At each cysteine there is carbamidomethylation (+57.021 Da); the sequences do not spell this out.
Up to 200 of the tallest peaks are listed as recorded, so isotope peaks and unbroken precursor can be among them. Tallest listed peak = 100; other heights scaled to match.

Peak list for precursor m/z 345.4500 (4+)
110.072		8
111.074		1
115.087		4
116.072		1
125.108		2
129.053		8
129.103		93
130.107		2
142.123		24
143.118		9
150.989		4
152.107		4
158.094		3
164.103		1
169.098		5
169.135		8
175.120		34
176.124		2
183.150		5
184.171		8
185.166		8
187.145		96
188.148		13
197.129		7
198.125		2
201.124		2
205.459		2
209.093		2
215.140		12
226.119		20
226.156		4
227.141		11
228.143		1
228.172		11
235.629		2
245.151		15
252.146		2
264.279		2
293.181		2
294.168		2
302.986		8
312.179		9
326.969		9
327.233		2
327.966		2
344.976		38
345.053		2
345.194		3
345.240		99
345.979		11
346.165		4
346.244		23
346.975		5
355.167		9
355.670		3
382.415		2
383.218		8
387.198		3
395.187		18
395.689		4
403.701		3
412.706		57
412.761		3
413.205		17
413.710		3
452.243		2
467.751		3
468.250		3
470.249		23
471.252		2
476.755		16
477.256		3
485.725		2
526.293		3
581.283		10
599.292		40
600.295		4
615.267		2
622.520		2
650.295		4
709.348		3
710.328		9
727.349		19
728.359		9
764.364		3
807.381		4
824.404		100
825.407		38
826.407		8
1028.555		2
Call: ITIVKPQESAHR
How sure: 90%
Modified residues: none
Molecular formula: C60H103N19O18
Calculated mass: 1377.7728 Da
Mass error: -1.4 ppm
Bonds covered: 10 of 11
From protein: Septin-9 (SEPTIN9, Q9UHD8)
Location: 152-163
Organism: Homo sapiens
Assigned peaks:
824.404 → y7
187.145 → a2
412.706 → y7^2
599.292 → y5
825.407 → y7 M+1
175.120 → y1
470.249 → y4
226.119 → int(PQ)
727.349 → y6
413.205 → y7^2 M+1
476.755 → y8^2
188.148 → a2 M+1
215.140 → b2
228.172 → int(VK)
581.283 → y5-H2O
312.179 → y2
710.328 → y6-NH3
728.359 → y6 M+1
110.072 → immonium H
383.218 → y3
826.407 → y7 M+2
197.129 → b2-H2O
807.381 → y7-NH3
650.295 → int(PQESAH)
600.295 → y5 M+1
226.156 → int(KP)
403.701 → y7-H2O^2
158.094 → y1-NH3
526.293 → y9^2
477.256 → y8^2 M+1
468.250 → y8-H2O^2 M+1
467.751 → y8-H2O^2
413.710 → y7^2 M+2
709.348 → y6-H2O
452.243 → y4-H2O
471.252 → y4 M+1
294.168 → y2-H2O
176.124 → y1 M+1
235.629 → y4^2
198.125 → int(PQ-CO)
111.074 → immonium H M+1

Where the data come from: Organism(s): Homo sapiens. Dissociation method: HCD.